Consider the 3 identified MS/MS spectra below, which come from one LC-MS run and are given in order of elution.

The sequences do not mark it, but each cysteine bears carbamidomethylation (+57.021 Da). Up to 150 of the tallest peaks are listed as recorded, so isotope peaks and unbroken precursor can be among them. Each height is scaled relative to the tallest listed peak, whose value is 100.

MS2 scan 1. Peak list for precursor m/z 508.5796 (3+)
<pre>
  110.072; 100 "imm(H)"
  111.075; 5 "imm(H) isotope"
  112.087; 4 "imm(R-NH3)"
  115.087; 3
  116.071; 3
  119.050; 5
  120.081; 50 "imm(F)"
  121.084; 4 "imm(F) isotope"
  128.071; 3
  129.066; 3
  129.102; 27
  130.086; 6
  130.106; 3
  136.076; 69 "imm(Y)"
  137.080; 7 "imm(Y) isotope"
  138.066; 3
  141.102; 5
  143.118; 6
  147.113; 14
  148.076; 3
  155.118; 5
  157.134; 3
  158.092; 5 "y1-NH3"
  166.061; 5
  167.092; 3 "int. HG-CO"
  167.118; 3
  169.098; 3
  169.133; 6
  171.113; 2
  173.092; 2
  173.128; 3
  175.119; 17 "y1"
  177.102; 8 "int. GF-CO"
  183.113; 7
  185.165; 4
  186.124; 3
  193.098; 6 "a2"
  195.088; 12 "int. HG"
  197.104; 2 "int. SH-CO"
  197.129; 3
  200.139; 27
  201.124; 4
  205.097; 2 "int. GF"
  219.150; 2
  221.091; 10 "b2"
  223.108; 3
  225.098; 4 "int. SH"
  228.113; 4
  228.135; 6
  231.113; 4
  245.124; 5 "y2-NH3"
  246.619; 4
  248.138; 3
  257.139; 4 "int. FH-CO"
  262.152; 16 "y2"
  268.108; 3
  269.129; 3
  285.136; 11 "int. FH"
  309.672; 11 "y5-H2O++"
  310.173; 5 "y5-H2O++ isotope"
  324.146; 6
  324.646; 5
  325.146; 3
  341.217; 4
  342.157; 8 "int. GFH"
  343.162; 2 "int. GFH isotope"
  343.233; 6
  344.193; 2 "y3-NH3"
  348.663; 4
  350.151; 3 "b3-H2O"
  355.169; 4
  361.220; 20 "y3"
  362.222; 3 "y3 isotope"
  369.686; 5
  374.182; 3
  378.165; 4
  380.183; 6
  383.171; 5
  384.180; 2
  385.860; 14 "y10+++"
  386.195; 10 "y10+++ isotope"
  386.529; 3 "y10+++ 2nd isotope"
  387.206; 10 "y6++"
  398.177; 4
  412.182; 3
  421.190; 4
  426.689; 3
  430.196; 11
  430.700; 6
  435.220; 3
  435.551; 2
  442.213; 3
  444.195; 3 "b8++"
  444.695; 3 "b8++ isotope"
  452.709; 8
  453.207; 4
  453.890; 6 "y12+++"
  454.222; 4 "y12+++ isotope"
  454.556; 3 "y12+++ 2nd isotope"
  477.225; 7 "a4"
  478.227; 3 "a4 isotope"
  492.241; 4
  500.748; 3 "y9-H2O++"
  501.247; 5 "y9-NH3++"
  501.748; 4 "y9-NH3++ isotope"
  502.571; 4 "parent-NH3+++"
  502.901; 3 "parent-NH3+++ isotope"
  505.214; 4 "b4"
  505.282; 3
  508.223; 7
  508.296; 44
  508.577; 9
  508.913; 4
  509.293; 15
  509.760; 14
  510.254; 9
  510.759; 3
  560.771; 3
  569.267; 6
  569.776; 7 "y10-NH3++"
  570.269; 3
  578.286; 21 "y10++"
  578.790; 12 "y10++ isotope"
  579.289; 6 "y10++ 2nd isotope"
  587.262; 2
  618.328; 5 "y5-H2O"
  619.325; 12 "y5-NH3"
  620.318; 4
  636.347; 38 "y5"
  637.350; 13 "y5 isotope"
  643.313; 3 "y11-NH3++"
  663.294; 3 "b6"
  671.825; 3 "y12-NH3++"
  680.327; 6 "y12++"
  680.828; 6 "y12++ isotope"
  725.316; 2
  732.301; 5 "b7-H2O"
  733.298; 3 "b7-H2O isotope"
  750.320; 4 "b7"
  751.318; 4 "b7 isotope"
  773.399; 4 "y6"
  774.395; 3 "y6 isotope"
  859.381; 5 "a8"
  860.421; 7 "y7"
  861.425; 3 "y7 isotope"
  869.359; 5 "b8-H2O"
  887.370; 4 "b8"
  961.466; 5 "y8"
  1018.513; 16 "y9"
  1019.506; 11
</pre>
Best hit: YGFHGTSHQFVSR selected as M+1
Posterior probability: 0.99
Molecular formula: C69H95N21O19 | Explained intensity: 61% | Neutral mass: 1522.717 Da (M+1 peak)

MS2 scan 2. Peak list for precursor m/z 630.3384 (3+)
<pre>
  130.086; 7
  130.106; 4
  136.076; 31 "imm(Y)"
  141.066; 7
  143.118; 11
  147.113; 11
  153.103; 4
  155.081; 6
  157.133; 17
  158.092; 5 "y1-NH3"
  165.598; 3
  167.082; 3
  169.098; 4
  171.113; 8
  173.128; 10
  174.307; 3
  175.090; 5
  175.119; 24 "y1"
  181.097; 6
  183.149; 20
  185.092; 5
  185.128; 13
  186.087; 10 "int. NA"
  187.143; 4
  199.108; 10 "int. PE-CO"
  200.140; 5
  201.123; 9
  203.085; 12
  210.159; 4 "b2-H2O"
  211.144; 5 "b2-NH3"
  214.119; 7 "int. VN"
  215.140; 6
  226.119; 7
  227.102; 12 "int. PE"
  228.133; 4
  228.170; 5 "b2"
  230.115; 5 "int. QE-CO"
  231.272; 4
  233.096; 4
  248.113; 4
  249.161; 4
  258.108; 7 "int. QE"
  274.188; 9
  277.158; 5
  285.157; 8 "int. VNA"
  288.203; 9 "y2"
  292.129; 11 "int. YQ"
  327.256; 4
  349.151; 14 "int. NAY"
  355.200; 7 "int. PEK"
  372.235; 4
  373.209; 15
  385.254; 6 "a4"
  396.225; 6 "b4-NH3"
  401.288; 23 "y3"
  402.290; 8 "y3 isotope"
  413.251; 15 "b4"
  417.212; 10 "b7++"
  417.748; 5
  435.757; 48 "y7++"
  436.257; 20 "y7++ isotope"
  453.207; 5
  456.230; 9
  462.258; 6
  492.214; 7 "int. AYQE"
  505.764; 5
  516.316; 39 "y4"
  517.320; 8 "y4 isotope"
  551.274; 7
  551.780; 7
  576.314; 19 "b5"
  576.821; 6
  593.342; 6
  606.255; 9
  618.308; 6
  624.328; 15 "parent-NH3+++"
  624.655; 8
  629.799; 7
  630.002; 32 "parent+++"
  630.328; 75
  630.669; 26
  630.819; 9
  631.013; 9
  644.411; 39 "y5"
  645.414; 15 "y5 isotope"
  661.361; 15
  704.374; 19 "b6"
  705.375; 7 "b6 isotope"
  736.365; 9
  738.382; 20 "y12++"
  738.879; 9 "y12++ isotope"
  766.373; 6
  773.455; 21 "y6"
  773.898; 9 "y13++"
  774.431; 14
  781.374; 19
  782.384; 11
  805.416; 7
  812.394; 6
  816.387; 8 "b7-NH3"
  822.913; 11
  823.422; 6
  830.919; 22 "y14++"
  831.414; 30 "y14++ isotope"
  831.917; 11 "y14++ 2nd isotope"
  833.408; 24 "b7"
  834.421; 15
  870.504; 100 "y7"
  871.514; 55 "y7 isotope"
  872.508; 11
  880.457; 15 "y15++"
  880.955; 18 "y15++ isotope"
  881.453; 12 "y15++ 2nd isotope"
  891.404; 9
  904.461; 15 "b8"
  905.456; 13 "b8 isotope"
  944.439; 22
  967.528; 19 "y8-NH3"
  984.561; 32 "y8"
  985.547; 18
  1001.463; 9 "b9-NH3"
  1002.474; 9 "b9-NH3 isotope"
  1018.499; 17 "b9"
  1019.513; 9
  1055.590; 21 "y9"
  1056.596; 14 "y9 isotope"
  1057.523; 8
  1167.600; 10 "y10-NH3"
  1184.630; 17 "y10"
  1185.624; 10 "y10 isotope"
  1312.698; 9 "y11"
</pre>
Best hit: KVNAYQEANPEKDLIR selected as M+1
Posterior probability: 0.99
Molecular formula: C82H134N24O27 | Explained intensity: 62% | Neutral mass: 1887.993 Da (M+1 peak)

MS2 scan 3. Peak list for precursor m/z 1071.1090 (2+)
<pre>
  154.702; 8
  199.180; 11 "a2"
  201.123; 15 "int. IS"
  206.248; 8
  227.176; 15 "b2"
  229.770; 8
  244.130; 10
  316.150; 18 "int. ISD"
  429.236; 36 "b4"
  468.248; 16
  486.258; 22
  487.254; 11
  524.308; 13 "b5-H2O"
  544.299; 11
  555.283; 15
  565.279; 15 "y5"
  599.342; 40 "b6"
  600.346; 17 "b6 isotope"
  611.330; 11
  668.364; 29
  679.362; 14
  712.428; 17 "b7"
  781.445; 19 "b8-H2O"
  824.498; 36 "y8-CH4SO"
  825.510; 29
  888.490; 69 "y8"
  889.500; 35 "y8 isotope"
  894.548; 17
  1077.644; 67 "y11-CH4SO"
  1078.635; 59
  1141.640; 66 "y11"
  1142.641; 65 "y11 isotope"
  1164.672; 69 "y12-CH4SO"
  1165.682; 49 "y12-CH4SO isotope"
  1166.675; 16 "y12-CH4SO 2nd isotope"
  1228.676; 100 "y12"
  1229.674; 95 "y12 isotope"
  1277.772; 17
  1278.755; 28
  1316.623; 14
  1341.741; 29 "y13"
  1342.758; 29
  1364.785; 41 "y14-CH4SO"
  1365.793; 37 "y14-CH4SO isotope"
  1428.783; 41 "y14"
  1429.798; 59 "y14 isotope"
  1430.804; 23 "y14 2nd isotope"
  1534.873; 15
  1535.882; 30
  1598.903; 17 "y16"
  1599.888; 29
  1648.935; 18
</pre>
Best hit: LISDLGLSISPGVPIIGM(+15.99)VSR selected as M+1
Posterior probability: 0.99
Molecular formula: C95H166N24O29S | Explained intensity: 72% | Neutral mass: 2140.203 Da (M+1 peak)

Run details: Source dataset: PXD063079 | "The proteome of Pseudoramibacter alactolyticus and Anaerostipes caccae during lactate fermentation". The study covers Anaerostipes caccae and Pseudoramibacter alactolyticus. Sample details: material: cells; time: mid-exponential phase. Proteolytic enzyme: trypsin. Recorded with HCD fragmentation (instrument: Q Exactive).